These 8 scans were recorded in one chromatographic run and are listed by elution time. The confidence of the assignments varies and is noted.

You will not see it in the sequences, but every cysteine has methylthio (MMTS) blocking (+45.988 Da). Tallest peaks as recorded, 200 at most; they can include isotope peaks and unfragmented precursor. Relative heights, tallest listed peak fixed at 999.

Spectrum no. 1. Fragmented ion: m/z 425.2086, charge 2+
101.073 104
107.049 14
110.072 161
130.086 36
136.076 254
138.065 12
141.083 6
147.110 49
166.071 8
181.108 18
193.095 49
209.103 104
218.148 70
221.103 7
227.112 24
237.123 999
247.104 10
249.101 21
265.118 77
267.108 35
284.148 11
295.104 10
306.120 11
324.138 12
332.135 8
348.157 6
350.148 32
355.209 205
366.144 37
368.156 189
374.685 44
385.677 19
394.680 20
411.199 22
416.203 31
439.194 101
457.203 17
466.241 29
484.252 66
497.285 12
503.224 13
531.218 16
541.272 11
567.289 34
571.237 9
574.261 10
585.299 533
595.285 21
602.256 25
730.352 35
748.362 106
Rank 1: no reliable match

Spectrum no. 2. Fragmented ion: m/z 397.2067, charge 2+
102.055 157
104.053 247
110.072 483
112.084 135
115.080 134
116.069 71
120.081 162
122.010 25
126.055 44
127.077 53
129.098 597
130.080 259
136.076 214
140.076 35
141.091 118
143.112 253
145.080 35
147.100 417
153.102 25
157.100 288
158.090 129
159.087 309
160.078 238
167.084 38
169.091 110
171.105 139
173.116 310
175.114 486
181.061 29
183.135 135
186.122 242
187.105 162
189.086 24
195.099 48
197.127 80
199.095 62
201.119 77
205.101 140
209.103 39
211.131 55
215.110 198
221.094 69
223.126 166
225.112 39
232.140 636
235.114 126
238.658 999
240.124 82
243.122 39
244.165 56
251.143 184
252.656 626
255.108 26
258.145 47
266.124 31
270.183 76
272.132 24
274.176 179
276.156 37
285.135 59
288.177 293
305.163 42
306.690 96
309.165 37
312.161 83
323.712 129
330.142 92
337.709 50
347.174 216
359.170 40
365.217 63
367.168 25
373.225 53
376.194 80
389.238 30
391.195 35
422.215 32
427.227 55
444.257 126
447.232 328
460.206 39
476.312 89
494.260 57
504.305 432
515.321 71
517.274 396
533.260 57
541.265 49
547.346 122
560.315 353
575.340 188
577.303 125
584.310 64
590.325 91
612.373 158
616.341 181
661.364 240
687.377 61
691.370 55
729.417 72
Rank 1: unidentified

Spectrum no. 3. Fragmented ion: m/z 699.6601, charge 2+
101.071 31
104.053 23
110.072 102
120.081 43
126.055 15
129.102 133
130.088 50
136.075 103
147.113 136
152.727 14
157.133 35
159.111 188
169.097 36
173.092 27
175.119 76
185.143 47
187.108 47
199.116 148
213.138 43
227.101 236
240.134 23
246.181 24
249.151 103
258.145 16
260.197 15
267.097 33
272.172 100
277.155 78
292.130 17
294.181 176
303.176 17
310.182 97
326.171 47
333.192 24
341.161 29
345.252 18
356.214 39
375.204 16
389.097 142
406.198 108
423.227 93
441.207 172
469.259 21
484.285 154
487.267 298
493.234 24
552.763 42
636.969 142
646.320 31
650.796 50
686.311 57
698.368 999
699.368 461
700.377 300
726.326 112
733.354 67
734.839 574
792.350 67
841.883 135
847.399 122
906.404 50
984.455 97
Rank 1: unknown

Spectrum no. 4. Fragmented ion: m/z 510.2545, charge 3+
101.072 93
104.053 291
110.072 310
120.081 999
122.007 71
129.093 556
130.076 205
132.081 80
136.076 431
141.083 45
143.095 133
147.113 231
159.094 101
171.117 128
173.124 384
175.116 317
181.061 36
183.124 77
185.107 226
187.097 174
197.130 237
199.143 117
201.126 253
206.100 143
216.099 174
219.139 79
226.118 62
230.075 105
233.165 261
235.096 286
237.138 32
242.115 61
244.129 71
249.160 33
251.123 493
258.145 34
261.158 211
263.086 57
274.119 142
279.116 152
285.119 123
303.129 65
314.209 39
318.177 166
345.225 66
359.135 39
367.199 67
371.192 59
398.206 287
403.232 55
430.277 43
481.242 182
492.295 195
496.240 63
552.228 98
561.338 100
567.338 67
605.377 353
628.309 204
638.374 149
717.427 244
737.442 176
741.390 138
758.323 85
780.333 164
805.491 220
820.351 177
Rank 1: not identified
Some peaks fit a peptide that may have been co-isolated: TNSILFIGR, 2+, precursor 510.80. Ions: b2 216.099, b3 303.129, y3 345.225, y4 492.295, y5 605.377, y7 805.491

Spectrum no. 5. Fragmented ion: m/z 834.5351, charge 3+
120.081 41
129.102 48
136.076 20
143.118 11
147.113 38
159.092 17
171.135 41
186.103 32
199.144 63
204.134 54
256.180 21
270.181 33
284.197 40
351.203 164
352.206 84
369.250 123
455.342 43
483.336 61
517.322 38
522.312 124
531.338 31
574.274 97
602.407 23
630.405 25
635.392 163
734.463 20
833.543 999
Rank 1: no reliable match

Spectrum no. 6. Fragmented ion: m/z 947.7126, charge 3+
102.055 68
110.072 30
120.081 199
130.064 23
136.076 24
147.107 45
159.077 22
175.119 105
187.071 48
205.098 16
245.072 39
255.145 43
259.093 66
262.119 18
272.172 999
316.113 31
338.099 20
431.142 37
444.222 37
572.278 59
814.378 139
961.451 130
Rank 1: ENEEEEDEADFGEEDLFNQQGDPR [fairly confident]
Modified residues: none
Molecular formula: C116H165N31O53
From protein: Lamin-B2 (LMNB2, P14732)
Protein positions: 568-591
Ion assignments:
102.055	a1
120.081	imm. F
159.077	AD-CO internal
175.119	y1
187.071	AD internal
205.098	FG internal
255.145	y2-NH3
259.093	EE internal
262.119	FN internal
272.172	y2
316.113	DEA internal
431.142	DEAD internal
444.222	y4
572.278	y5
814.378	y7
961.451	y8

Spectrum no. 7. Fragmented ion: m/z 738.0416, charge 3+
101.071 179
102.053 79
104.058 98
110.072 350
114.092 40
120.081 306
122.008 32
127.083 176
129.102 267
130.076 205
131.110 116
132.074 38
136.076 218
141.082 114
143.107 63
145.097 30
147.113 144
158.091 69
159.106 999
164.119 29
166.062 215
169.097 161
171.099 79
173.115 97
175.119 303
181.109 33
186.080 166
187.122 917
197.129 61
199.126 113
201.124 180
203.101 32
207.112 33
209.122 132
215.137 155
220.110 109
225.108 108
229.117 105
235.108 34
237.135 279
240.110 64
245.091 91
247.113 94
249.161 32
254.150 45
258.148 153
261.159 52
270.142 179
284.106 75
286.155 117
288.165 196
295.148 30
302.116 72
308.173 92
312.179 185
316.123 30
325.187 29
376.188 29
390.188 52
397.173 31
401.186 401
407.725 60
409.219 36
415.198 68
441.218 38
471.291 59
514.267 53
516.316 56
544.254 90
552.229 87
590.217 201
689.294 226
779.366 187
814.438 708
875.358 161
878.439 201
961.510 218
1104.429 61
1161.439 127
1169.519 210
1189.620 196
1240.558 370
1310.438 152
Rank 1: unknown

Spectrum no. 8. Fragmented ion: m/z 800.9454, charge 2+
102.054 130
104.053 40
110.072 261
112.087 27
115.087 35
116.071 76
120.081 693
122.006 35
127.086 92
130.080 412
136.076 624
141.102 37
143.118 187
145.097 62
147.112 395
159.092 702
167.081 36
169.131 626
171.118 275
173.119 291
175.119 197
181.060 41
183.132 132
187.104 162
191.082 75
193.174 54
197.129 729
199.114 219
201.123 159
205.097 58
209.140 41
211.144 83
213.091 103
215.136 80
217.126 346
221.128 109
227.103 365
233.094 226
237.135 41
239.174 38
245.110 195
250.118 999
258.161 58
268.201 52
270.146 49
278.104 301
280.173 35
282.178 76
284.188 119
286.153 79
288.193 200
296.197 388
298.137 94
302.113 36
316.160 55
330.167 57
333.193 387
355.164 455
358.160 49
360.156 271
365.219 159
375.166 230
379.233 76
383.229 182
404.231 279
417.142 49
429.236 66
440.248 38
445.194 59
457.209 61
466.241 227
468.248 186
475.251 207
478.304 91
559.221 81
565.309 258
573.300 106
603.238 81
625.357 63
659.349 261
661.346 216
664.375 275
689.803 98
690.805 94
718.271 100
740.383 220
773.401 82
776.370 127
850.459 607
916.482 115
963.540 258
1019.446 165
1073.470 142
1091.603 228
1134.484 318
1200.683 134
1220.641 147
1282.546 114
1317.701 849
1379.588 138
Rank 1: no confident match

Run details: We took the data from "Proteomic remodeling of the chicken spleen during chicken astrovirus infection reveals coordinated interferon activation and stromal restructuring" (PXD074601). This sample is of Gallus gallus origin. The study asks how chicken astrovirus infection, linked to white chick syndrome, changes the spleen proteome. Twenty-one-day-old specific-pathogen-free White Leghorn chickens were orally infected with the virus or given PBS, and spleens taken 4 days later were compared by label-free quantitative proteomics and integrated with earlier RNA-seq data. Sample conditions: strain: specific-pathogen-free White Leghorn; material: spleen; time: 4 days post-infection. The digesting enzyme was trypsin. Tandem mass spectra were obtained on Q Exactive.